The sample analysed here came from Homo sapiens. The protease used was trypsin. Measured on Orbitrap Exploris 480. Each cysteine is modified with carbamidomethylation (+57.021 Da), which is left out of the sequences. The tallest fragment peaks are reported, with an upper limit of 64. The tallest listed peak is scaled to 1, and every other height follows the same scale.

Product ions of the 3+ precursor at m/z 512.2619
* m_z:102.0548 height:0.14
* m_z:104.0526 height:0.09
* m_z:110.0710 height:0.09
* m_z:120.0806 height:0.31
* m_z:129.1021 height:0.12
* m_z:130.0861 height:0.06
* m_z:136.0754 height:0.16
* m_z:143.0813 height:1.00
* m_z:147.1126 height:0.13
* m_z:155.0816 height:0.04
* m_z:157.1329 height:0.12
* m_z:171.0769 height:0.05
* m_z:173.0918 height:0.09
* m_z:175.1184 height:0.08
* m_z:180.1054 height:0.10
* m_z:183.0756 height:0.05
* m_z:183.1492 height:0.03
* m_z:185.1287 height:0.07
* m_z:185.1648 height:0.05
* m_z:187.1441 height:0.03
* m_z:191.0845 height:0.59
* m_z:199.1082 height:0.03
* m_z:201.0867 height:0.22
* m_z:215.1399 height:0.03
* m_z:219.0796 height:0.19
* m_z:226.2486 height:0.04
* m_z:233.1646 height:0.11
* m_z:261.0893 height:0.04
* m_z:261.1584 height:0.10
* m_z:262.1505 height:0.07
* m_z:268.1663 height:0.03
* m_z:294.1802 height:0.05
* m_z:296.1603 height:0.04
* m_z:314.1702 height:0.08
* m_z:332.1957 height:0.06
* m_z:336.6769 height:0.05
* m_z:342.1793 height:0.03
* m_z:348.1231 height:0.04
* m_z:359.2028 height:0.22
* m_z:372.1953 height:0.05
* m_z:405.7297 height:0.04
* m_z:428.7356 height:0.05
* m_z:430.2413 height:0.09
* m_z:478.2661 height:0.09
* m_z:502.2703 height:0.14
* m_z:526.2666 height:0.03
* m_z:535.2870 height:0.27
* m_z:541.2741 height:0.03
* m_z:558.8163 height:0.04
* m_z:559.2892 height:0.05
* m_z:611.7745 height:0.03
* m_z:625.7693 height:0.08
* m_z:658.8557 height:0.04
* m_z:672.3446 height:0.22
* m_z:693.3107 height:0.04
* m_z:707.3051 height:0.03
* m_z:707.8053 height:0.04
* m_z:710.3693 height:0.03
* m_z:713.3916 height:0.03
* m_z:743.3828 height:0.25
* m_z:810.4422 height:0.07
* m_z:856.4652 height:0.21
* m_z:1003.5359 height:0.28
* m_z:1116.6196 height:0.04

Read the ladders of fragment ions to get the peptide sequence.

In neutral form, the 3+ precursor at m/z 512.2619 has a mass of 1533.764 Da.

The y ions, taken from the C-terminus, build up from water plus a proton (19.018):
y1 147.1126: +128.0948 = K
y2 294.1802: +147.0676 = F
y4 478.2661: +184.0859 = a gap that fits P + S (order open)
y5 535.2870: +57.0209 = G
y6 672.3446: +137.0576 = H
y7 743.3828: +71.0382 = A
y8 856.4652: +113.0824 = L/I
y9 1003.5359: +147.0707 = F
y10 1116.6196: +113.0837 = L/I
Taking the last y ion from MH+ leaves 418.15 = unidentified residues

b ladder (N-terminus first), start = proton (1.007):
b2 219.0796: +218.0723 = a gap that fits A + M(+15.99), or M + S (order open)
b3 348.1231: +129.0435 = E

Given the precursor mass, the b ion at 348.1231 and the y ion at 1116.6196 break bonds that are 71.04 apart: A

Partial sequence: [218.0723]EALFLAHG[184.0859]FK. Mass does not tell L from I, so L stands for either.

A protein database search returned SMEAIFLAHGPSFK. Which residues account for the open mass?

218.0723 = SM (calculated 218.073)
184.0859 = PS (calculated 184.085)
Whole peptide: calculated 1533.765 Da, measured 1533.764.

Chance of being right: 99%
Ions assigned: 102.0548 (immonium E); 104.0526 (immonium M); 110.0710 (immonium H); 120.0806 (immonium F); 129.1021 (y1-H2O); 130.0861 (y1-NH3); 147.1126 (y1); 155.0816 (internal-GP); 157.1329 (internal-AI-CO); 173.0918 (internal-EA-CO); 183.0756 (internal-EA-H2O); 185.1287 (internal-AI); 191.0845 (a2); 201.0867 (internal-EA); 219.0796 (b2); 233.1646 (internal-IF-CO); 261.0893 (internal-ME); 261.1584 (internal-IF); 294.1802 (y2); 296.1603 (internal-EAI-H2O); 314.1702 (internal-EAI); 332.1957 (internal-AIF); 336.6769 (y6²⁺); 348.1231 (b3); 372.1953 (y7²⁺); 428.7356 (y8²⁺); 478.2661 (y4); 502.2703 (y9²⁺); 535.2870 (y5); 558.8163 (y10²⁺); 658.8557 (y12²⁺); 672.3446 (y6); 743.3828 (y7); 856.4652 (y8); 1003.5359 (y9); 1116.6196 (y10)